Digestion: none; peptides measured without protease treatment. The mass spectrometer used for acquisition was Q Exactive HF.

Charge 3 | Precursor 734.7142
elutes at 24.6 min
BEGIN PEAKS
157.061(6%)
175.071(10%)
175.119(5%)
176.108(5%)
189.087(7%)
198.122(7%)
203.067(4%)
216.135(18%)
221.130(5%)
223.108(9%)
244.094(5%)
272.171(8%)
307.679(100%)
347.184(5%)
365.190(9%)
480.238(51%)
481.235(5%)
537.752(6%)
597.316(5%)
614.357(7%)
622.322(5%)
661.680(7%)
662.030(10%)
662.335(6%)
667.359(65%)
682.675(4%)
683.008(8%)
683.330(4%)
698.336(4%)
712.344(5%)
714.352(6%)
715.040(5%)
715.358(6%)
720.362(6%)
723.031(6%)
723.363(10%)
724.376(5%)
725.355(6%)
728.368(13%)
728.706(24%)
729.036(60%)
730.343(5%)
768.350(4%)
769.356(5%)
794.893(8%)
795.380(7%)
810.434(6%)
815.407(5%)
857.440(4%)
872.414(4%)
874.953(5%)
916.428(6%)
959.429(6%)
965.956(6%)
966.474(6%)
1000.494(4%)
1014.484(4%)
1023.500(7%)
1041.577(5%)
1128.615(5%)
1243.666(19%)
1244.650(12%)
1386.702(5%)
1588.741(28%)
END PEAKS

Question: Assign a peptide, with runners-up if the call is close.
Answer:
#1 SDASKKRLIEDTEDWRPR (0.99)

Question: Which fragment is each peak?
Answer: 175.071 = a2; 175.119 = y1; 198.122 = int(SK-H2O); 203.067 = b2; 216.135 = int(SK); 272.171 = y2; 307.679 = y4^2; 365.190 = y5^2; 480.238 = y7^2; 537.752 = y8^2; 614.357 = y4; 667.359 = y16^3; 715.358 = y11^2; 728.368 = b13-H2O^2; 728.706 = precursor-H2O^3; 729.036 = precursor-NH3^3; 794.893 = b14^2; 1243.666 = b11